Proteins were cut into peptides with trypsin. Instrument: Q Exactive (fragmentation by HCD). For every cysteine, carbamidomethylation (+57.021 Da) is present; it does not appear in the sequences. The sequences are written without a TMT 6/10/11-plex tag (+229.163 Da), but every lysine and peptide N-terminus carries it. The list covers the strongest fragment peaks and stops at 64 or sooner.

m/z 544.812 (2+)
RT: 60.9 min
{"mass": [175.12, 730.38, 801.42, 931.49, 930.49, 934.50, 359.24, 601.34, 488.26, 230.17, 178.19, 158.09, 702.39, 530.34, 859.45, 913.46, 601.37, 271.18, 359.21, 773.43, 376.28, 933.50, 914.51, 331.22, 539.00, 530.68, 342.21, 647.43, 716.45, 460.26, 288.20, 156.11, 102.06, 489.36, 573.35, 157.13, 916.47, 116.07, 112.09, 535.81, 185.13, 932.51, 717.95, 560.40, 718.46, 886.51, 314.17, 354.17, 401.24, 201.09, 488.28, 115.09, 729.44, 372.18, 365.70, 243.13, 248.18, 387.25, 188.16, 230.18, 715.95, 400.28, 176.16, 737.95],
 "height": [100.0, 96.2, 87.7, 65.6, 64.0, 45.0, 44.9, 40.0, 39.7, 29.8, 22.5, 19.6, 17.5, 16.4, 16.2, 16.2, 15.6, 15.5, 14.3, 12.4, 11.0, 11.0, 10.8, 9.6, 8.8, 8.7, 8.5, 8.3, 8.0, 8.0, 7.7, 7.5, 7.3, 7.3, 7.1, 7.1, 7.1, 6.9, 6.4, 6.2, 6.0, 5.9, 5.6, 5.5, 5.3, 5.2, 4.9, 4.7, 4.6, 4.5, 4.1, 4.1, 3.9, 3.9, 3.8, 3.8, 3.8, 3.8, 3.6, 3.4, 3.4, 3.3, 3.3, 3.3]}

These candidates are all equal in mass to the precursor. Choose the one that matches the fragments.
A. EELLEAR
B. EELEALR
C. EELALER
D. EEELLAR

Best fit: B
Matching b and y ions: 7 for A, 11 for B, 7 for C and 7 for D.

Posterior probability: 0.99
Labelled peaks: 102.06 is Imm-E | 112.09 is Imm-R-NH3 | 157.13 is internal AL-CO | 158.09 is y1-NH3 | 175.12 is y1 | 185.13 is internal AL | 201.09 is internal EA | 230.17 is whole tag | 243.13 is internal EL | 271.18 is y2-NH3 | 288.20 is y2 | 314.17 is internal LEA | 331.22 is a1 | 342.21 is y3-NH3 | 354.17 is internal ELE-H2O | 359.21 is b1 | 359.24 is y3 | 372.18 is internal ELE | 460.26 is a2 | 488.26 is b2 | 488.28 is y4 | 535.81 is p-H2O^2 | 573.35 is a3 | 601.34 is b3 | 601.37 is y5 | 702.39 is a4 | 730.38 is b4 | 773.43 is a5 | 801.42 is b5 | 886.51 is a6 | 914.51 is b6